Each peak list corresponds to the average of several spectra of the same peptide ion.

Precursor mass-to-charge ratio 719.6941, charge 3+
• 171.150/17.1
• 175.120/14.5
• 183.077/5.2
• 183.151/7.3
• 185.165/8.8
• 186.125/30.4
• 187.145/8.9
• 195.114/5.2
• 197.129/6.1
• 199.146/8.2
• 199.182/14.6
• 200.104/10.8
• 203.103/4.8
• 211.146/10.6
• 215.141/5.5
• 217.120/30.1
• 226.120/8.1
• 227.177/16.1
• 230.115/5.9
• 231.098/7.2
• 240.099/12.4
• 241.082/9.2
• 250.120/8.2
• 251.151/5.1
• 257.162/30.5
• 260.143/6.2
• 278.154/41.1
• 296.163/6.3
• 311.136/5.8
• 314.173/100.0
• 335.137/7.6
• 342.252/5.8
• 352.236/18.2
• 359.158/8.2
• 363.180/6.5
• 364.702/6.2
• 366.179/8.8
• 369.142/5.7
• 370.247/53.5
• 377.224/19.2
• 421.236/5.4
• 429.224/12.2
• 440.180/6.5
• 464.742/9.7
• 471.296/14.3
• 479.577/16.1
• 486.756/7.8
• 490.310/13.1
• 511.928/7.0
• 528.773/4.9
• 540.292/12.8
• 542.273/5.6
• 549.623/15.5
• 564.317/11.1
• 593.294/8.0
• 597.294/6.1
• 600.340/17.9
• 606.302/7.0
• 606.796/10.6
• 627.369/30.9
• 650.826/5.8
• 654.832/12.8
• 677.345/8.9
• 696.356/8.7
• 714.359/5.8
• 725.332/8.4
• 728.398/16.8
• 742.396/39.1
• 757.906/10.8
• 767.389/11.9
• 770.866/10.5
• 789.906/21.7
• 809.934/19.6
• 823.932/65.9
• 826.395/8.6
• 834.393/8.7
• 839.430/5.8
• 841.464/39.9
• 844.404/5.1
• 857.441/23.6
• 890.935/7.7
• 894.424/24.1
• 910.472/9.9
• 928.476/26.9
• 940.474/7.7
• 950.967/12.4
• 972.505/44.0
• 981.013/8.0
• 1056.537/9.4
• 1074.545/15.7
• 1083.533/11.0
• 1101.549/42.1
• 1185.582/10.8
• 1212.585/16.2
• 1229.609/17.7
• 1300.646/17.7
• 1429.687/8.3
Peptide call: AGKITEQEAQEMVDHLVMK (99%)
Modified residues: none | Elemental formula: C91H153N25O31S2 | Monoisotopic mass: 2156.0606 Da | Bonds covered: 15 of 18 | From protein: Formate acetyltransferase 1 (pflB, P09373) | Protein positions: 294-312 | Taxon: Escherichia coli | Residues the ladder does not order: A1-K3, M18-K19
Peaks accounted for:
- 278.154: y2 +MK
- 377.224: y3 +V
- 490.310: y4 +L
- 627.369: y5 +H
- 742.396: y6 +D
- 841.464: y7 +V
- 421.236: y7^2+
- 972.505: y8 +M
- 486.756: y8^2+
- 1101.549: y9 +E
- 1229.609: y10 +Q
- 1300.646: y11 +A
- 650.826: y11^2+
- 1429.687: y12 +E
- 894.424: y15^2+ +TEQ
- 950.967: y16^2+ +I
- 257.162: b3 +AGK
- 370.247: b4 +I
- 471.296: b5 +T
- 600.340: b6 +E
- 728.398: b7 +Q
- 364.702: b7^2+
- 857.441: b8 +E
- 429.224: b8^2+
- 928.476: b9 +A
- 464.742: b9^2+
- 1056.537: b10 +Q
- 528.773: b10^2+
- 1185.582: b11 +E
- 593.294: b11^2+
- 834.393: b15^2+
- 890.935: b16^2+ +L
- 940.474: b17^2+ +V
- 260.143: y2-H2O
- 1083.533: y9-H2O
- 542.273: y9-H2O^2+
- 1212.585: y10-NH3
- 606.302: y10-H2O^2+
- 606.796: y10-NH3^2+
- 770.866: y13-NH3^2+
- 352.236: b4-H2O
- 839.430: b8-H2O
- 910.472: b9-H2O
- 342.252: a4
- 186.125: internal GK
- 187.145: internal IT-CO
- 197.129: internal IT-H2O
- 200.104: internal AQ
- 203.103: internal TE-CO
- 215.141: internal IT
- 231.098: internal TE
- 251.151: internal HL
- 359.158: internal TEQ
- 366.179: internal DHL

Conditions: Sample organism: Escherichia coli. Fragmentation | HCD.